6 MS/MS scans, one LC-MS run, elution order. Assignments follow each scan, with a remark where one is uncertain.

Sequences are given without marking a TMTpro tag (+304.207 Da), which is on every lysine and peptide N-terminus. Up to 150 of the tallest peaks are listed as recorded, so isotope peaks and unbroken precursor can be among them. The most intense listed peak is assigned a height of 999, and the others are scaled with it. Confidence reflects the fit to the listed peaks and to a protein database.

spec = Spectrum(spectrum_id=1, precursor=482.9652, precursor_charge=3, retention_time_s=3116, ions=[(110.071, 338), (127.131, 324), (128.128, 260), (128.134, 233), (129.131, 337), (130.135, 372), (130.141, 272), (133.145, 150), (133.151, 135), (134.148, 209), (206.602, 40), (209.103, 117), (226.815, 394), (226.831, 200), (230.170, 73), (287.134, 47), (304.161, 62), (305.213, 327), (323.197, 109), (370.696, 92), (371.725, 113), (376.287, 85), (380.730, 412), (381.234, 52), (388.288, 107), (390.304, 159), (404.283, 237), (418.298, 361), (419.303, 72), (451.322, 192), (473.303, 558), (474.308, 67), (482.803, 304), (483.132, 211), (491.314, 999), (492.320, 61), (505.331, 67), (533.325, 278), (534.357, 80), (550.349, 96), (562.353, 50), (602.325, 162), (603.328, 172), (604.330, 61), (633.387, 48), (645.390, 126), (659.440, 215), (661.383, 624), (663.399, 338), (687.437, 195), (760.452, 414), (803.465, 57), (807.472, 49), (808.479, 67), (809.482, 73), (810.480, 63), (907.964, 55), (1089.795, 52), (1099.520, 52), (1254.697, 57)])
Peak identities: 451.322 y(1) +K, 534.357 y(2) +T(-h2o), 663.399 y(3) +E, 760.452 y(4) +P, 380.730 y(4)²⁺, 404.283 b(1) +V, 491.314 b(2) +S, 687.437 b(4) +PV, 645.390 y(3)-H2O, 323.197 y(3)-H2O²⁺, 371.725 y(4)-H2O²⁺, 473.303 b(2)-H2O, 376.287 a(1), 659.440 a(4), 305.213 tag ion, 127.131 reporter, 128.128 reporter, 128.134 reporter, 129.131 reporter, 130.135 reporter, 130.141 reporter, 133.145 reporter, 133.151 reporter, 134.148 reporter, 381.234 y(4)²⁺ 13C, 474.308 b(2)-H2O 13C, 492.320 b(2) 13C
Ranked matches:
* VSPVPET(-h2o)K (0.80)
* VSPVPE(-h2o)TK (0.10)
Localization is not certain.

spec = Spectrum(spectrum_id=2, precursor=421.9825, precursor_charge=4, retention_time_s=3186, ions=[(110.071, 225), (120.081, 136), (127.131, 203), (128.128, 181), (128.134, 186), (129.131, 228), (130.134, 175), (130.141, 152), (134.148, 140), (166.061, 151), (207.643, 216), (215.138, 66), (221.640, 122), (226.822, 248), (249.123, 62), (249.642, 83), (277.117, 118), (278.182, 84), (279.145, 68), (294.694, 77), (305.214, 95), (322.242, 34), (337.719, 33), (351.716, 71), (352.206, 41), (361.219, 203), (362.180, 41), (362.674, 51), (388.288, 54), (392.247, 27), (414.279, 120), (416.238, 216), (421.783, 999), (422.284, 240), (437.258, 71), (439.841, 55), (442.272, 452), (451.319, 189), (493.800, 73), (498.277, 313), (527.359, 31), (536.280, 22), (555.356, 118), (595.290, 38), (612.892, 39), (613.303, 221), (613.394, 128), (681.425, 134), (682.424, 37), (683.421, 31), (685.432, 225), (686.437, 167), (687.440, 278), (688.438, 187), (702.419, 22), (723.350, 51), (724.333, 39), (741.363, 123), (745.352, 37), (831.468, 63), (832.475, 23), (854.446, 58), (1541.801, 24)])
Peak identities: 361.219 y(3) +SVR, 498.277 y(4) +H, 249.642 y(4)²⁺, 613.303 y(5) +N(deam), 741.363 y(6) +Q, 854.446 y(7) +I, 442.272 b(1) +H, 221.640 b(1)²⁺, 555.356 b(2) +L, 278.182 b(2)²⁺, 702.419 b(3) +F, 351.716 b(3)²⁺, 831.468 b(4) +E, 416.238 b(4)²⁺, 595.290 y(5)-H2O, 723.350 y(6)-H2O, 724.333 y(6)-NH3, 362.180 y(6)-H2O²⁺, 362.674 y(6)-NH3²⁺, 414.279 a(1), 527.359 a(2), 249.123 internal FE-CO, 277.117 internal FE, 110.071 immonium H, 120.081 immonium F, 305.214 tag ion, 127.131 reporter, 128.128 reporter, 128.134 reporter, 129.131 reporter, 130.134 reporter, 130.141 reporter, 134.148 reporter, 832.475 b(4) 13C
Ranked matches:
* HLFEIQN(deam)HSVR (0.98)
Molecular formula: C69[13C]7H118N20[15N]2O21 | Mass error: -0.5 ppm

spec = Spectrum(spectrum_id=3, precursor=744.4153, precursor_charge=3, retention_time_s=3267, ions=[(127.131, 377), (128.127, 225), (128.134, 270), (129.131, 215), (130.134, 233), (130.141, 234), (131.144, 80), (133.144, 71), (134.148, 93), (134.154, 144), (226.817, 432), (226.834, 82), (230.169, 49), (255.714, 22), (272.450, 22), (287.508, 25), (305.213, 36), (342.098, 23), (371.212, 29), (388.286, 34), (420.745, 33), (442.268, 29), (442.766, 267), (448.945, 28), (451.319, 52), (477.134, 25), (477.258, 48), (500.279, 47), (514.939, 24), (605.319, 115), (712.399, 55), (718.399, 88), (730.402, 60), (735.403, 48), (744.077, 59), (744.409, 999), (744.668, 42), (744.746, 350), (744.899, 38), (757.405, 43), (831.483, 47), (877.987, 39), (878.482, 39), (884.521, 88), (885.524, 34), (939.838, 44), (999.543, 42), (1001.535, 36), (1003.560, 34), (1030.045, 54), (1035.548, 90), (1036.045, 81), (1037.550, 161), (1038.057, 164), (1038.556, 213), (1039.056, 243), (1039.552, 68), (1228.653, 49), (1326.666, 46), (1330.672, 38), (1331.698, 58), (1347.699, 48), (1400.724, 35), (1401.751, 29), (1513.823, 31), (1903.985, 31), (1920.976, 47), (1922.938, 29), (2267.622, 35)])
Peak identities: 884.521 y(5), 442.766 y(5)²⁺, 999.543 y(6) +N(deam), 500.279 y(6)²⁺, 1228.653 y(8) +TQ, 1400.724 y(10) +TA, 1513.823 y(11) +L, 757.405 y(11)²⁺, 877.987 y(14)²⁺ +GAI, 477.258 b(2) +GD, 605.319 b(4) +GA, 718.399 b(5) +I, 831.483 b(6) +L, 1003.560 b(8) +TA, 1347.699 b(11) +TQN(deam), 1330.672 b(11)-NH3, 744.409 parent³⁺, 305.213 tag ion, 127.131 reporter, 128.127 reporter, 128.134 reporter, 129.131 reporter, 130.134 reporter, 130.141 reporter, 131.144 reporter, 133.144 reporter, 134.148 reporter, 134.154 reporter, 744.746 parent³⁺ 13C, 878.482 y(14)²⁺ 13C, 885.524 y(5) 13C
Ranked matches:
* GDGAILTATQN(deam)GYGKR (0.80)

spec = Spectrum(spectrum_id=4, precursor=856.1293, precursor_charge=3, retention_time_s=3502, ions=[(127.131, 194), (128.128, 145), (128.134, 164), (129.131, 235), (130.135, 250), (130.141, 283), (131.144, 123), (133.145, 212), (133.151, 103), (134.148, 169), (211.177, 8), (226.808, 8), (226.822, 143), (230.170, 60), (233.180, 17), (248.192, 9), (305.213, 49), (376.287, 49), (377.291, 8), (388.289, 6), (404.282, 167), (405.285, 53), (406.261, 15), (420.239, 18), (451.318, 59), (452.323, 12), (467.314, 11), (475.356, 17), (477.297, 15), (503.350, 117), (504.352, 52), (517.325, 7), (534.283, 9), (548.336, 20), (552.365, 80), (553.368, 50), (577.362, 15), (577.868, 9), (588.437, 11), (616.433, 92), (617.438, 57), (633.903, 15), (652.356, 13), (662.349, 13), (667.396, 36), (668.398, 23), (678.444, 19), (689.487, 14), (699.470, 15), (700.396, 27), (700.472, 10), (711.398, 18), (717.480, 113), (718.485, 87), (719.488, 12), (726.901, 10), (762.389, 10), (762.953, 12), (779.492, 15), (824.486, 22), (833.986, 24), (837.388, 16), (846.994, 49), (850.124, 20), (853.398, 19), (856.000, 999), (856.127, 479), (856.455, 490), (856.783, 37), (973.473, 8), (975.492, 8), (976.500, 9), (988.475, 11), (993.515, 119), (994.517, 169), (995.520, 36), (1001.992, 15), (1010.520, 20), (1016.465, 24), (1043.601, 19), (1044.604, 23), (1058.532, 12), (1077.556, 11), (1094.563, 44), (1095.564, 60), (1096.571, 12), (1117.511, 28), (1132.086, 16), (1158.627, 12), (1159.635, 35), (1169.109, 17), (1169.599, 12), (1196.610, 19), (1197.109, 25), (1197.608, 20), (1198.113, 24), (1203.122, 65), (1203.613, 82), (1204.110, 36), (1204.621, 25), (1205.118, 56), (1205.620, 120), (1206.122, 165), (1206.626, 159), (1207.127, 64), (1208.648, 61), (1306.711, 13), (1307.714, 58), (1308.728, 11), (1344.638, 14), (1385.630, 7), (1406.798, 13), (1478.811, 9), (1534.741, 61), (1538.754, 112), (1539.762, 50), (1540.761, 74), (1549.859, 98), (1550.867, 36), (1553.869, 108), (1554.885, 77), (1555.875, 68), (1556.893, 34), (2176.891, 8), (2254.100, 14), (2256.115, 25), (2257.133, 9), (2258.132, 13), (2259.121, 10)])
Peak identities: 451.318 y(1) +K, 678.444 y(4) +GGL, 779.492 y(5) +T, 1043.601 y(7) +TY, 700.396 y(10)²⁺ +RAE, 406.261 b(1) +T, 477.297 b(2) +A, 548.336 b(3) +A, 711.398 b(4) +Y, 824.486 b(5) +I, 662.349 b(10)²⁺, 762.389 b(12)²⁺ +AE, 973.473 b(16)²⁺, 1001.992 b(17)²⁺ +G, 1058.532 b(18)²⁺ +L, 850.124 parent-H2O³⁺, 856.127 parent³⁺, 305.213 tag ion, 127.131 reporter, 128.128 reporter, 128.134 reporter, 129.131 reporter, 130.135 reporter, 130.141 reporter, 131.144 reporter, 133.145 reporter, 133.151 reporter, 134.148 reporter, 452.323 y(1) 13C, 856.455 parent³⁺ 13C, 856.783 parent³⁺ 13C2, 1044.604 y(7) 13C
Ranked matches:
* TAAYIGNGDRAETYTGGLK (0.90)
Molecular formula: C100[13C]14H182N26[15N]4O36 | Mass error: -0.9 ppm | Specificity: one end was not made by the enzyme

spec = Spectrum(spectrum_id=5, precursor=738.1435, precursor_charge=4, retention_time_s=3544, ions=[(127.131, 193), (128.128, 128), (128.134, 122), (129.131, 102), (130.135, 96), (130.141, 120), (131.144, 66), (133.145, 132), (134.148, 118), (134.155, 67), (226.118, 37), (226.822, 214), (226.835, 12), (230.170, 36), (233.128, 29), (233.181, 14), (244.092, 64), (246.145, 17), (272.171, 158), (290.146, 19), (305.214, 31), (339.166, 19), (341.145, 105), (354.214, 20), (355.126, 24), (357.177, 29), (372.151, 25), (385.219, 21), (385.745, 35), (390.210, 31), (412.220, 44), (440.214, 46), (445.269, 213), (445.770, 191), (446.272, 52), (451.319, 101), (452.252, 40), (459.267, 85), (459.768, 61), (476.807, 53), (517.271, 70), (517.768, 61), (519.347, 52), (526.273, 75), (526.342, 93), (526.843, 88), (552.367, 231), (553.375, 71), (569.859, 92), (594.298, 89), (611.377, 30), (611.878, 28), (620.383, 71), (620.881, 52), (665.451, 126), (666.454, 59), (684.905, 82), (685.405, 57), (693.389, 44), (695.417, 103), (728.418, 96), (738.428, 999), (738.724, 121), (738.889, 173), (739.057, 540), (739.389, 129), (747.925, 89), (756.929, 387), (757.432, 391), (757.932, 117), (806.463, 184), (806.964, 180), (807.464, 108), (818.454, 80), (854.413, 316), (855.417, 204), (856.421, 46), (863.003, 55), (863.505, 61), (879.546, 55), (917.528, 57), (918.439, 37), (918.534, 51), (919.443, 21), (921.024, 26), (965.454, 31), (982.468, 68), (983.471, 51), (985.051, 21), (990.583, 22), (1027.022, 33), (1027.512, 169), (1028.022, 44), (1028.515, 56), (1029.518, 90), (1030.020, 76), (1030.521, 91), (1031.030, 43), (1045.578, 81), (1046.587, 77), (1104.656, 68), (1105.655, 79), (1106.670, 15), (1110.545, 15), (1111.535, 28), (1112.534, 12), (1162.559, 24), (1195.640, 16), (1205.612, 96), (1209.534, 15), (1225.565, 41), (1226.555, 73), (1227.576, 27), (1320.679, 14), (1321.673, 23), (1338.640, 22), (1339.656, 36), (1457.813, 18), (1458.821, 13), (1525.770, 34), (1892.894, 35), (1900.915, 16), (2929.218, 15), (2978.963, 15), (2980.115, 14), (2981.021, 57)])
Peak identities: 390.210 y(3) +NTR, 594.298 y(5) +GF, 854.413 y(7) +PY, 982.468 y(8) +Q, 1110.545 y(9) +Q, 1225.565 y(10) +N(deam), 1338.640 y(11) +L, 476.807 b(4)²⁺, 526.342 b(5)²⁺ +V, 569.859 b(6)²⁺ +S, 620.383 b(7)²⁺ +T, 684.905 b(8)²⁺ +E, 728.418 b(9)²⁺ +S, 756.929 b(10)²⁺ +G, 806.463 b(11)²⁺ +V, 863.003 b(12)²⁺ +L, 965.454 y(8)-NH3, 611.377 b(7)-H2O²⁺, 747.925 b(10)-H2O²⁺, 357.177 internal LN(deam)Q, 372.151 internal N(deam)QQ, 305.214 tag ion, 127.131 reporter, 128.128 reporter, 128.134 reporter, 129.131 reporter, 130.135 reporter, 130.141 reporter, 131.144 reporter, 133.145 reporter, 134.148 reporter, 134.155 reporter, 526.843 b(5)²⁺ 13C, 611.878 b(7)-H2O²⁺ 13C, 620.881 b(7)²⁺ 13C, 685.405 b(8)²⁺ 13C, 757.432 b(10)²⁺ 13C, 757.932 b(10)²⁺ 13C2, 806.964 b(11)²⁺ 13C, 807.464 b(11)²⁺ 13C2, 855.417 y(7) 13C, 856.421 y(7) 13C2, 863.505 b(12)²⁺ 13C, 983.471 y(8) 13C
Ranked matches:
* GKGTVSTESGVLN(deam)QQPYGFNTR (0.55)
* GKGTVSTESGVLNQ(deam)QPYGFNTR (0.45)
Localization is not certain.

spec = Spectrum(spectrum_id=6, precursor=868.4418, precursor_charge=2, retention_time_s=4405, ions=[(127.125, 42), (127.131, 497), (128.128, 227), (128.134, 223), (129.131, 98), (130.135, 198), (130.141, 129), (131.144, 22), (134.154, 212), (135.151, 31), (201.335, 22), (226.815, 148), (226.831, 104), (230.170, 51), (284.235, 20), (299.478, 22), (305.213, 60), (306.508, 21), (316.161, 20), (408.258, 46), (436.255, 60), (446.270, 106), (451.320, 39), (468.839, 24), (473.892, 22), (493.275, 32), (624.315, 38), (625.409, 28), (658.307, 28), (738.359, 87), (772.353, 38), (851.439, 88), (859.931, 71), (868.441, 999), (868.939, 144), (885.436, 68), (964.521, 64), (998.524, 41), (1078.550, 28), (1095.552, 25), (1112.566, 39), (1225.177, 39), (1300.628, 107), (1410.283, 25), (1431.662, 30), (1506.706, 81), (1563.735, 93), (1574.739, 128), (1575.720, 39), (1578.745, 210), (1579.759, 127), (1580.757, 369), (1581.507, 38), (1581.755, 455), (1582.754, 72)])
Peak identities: 446.270 y(4), 658.307 y(6) +D(-h2o)D, 772.353 y(7) +N, 885.436 y(8) +I, 998.524 y(9) +I, 1112.566 y(10) +N, 1300.628 y(12) +GM, 436.255 b(1) +M, 493.275 b(2) +G, 624.315 b(3) +M, 738.359 b(4) +N, 851.439 b(5) +I, 964.521 b(6) +I, 316.161 y(3)-NH3, 1095.552 y(10)-NH3, 408.258 a(1), 859.931 parent-NH3²⁺, 868.441 parent²⁺, 305.213 tag ion, 127.125 reporter, 127.131 reporter, 128.128 reporter, 128.134 reporter, 129.131 reporter, 130.135 reporter, 130.141 reporter, 131.144 reporter, 134.154 reporter, 135.151 reporter, 868.939 parent²⁺ 13C
Ranked matches:
* MGMNIIND(-h2o)DITGR (0.45)
* MGMNIINDD(-h2o)ITGR (0.45)
Localization is not certain.

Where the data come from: Protease used: trypsin. Measured on Orbitrap Fusion Lumos.